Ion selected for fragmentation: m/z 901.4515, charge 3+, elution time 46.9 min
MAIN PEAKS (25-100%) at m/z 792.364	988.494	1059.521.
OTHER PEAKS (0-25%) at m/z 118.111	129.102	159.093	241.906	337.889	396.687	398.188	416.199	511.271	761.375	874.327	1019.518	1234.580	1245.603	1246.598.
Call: AGWTIPAPQASMFVWAPVPGGGDSFR
Confidence: 0.60
Other possibilities: none of these (0.40)
Annotated peaks:
m/z 159.093: imm W
m/z 396.687: y8++
m/z 398.188: b4-H2O
m/z 416.199: b4
m/z 511.271: b5-H2O
m/z 792.364: y8
m/z 988.494: y10
m/z 1059.521: y11
m/z 1245.603: y12
m/z 1246.598: y12 M+1

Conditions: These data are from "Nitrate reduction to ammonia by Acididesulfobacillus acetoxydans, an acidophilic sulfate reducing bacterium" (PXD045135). Sample: Acididesulfobacillus acetoxydans. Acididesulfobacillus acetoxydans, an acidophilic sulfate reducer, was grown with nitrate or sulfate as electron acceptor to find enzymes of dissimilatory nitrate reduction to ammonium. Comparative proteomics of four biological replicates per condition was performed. Conditions of this sample: strain: DSM 29876; material: cells; medium: anoxic basal medium with glycerol and yeast extract; time: mid-exponential phase; treatment: nitrate as electron acceptor (20 mM nitrate). Proteins were digested with trypsin. Measured on Orbitrap Exploris 480 (HCD).